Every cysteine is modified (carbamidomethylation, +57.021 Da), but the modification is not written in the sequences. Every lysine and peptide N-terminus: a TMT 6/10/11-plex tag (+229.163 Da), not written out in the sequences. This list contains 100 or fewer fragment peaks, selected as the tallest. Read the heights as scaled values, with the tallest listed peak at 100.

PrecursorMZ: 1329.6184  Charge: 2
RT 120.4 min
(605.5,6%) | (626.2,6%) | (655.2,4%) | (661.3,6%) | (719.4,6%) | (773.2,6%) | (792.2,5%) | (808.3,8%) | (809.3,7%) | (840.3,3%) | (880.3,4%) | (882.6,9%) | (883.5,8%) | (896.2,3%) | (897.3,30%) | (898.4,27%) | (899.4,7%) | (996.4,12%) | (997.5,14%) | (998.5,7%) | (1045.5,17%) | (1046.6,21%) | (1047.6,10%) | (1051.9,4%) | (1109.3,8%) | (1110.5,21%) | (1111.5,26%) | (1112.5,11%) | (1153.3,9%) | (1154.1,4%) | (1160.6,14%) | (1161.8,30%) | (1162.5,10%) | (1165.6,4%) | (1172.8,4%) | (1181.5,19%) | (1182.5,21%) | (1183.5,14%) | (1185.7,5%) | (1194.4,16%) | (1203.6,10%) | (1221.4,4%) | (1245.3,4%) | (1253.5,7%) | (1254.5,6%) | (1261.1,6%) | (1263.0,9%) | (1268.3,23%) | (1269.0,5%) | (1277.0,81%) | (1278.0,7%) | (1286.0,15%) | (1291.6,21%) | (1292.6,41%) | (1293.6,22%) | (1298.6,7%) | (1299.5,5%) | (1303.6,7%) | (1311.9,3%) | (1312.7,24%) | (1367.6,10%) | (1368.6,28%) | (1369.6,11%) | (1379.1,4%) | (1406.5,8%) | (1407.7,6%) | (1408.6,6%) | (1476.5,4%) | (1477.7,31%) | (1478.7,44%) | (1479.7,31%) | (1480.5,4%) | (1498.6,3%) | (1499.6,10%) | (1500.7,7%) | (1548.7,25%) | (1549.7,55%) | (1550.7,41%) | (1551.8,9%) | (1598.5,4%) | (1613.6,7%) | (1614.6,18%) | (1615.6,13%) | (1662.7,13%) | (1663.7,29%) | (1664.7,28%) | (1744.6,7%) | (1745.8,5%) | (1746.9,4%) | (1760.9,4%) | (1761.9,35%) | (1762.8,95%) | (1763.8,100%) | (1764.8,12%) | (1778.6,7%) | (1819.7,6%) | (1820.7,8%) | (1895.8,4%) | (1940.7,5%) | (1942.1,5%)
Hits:
1. VYINYYDMN[Deamidated]AANVGWNN[Deamidated]STFA 0.50
2. VYINYYDMN[Deamidated]AANVGWN[Deamidated]NSTFA 0.40
Assigned peaks under the best match: {"b3": 605.5, "b4": 719.4, "y7": 840.3, "y8-NH3": 880.3, "b5": 882.6, "y8": 897.3, "y9": 996.4, "b6": 1045.5, "y10": 1110.5, "b7": 1160.6, "y11": 1181.5, "b8": 1291.6, "y13": 1367.6, "b9": 1406.5, "b9 isotope": 1407.7, "b10": 1477.7, "y14": 1498.6, "b11": 1548.7, "y15": 1613.6, "b12": 1662.7, "b13": 1761.9}

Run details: Organism of origin: Homo sapiens. Experimental condition: material: formalin-fixed paraffin-embedded tumour tissue; clinical group: soft tissue sarcoma; mixed: 10 sarcoma patient samples plus pooled reference; fraction: high-pH fraction 04. Enzymatic digestion was performed using trypsin. Recorded with CID fragmentation (instrument: Orbitrap Fusion Lumos). Fragment m/z values are accurate only to about 0.5.